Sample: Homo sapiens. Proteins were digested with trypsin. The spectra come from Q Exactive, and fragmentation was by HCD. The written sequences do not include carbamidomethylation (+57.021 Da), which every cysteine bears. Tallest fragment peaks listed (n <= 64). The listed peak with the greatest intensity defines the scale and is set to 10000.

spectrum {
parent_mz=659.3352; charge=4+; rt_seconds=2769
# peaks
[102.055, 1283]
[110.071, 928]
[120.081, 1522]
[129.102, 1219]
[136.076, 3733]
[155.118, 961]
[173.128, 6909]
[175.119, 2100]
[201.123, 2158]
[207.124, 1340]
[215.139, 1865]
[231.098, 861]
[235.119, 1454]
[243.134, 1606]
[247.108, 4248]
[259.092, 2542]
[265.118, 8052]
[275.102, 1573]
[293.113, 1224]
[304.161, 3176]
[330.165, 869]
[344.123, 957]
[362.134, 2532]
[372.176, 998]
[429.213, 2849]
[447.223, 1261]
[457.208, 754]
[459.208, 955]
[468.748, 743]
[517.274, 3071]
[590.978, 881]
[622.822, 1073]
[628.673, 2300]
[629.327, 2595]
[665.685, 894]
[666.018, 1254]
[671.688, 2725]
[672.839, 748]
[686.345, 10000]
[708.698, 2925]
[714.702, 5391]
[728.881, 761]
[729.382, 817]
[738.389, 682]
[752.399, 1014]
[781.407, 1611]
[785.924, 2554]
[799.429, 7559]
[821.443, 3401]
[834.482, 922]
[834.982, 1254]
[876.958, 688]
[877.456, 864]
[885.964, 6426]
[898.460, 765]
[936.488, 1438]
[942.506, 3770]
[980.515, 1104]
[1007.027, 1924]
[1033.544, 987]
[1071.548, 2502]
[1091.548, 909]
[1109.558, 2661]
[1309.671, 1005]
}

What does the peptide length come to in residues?
It has 23 residues.

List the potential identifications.
EYSIEEIEAGRIPNPHLGPVEER
Estimated probability: 0.99

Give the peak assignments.
- y1, 175.12
- y2, 304.16
- y5, 629.33
- y6, 686.35
- y7, 799.43
- y8, 936.49
- y8^2, 468.75
- y9, 1033.54
- y9^2, 517.27
- y11^2, 622.82
- y14^2, 785.92
- y15^2, 821.44
- y16^2, 885.96
- y16^3, 590.98
- y17^2, 942.51
- y17^3, 628.67
- y18^2, 1007.03
- y18^3, 671.69
- y19^2, 1071.55
- y19^3, 714.70
- y20^3, 752.40
- y21^3, 781.41
- b2, 293.11
- y16-H2O^2, 876.96
- y16-NH3^2, 877.46
- b2-H2O, 275.10
- b3-H2O, 362.13
- a1, 102.06
- a2, 265.12
- int(SI-CO), 173.13
- int(SI), 201.12
- int(PH-CO), 207.12
- int(IE-CO), 215.14
- int(EE-CO), 231.10
- int(PH), 235.12
- int(IE), 243.13
- int(EE), 259.09
- int(SIE), 330.17
- int(IEE), 372.18
- int(SIEE), 459.21
- Imm-H, 110.07
- Imm-Y, 136.08

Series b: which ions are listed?
b2.

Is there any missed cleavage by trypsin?
The chain stayed uncut after R11, which makes 1.

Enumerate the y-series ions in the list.
y1, y2, y5, y6, y7, y8, y9, y11, y14, y15, y16, y17, y18, y19, y20 and y21.

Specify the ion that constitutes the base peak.
That's y6 at m/z 686.345, in other words the last 6 residues (GPVEER), charge 1+.